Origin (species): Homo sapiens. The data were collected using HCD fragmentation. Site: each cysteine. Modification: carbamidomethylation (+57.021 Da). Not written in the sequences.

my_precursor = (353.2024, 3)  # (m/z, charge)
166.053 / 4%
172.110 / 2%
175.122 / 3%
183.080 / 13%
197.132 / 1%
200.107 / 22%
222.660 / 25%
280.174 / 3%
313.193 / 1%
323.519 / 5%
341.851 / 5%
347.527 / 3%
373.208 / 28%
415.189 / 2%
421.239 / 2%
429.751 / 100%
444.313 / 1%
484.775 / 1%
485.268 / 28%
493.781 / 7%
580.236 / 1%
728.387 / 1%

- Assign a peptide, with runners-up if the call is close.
  AQLREERR
Reliability: 0.98

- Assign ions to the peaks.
  172.110	a2
175.122	y1
183.080	b2-NH3
200.107	b2
313.193	b3
347.527	precursor-NH3+++
373.208	y5++
421.239	y6-NH3++
429.751	y6++
484.775	y7-H2O++
485.268	y7-NH3++
493.781	y7++
728.387	y5-NH3

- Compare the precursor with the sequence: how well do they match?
  The theoretical m/z is 353.2002, which gives an error of +6.2 ppm.

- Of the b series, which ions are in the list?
  b2 and b3.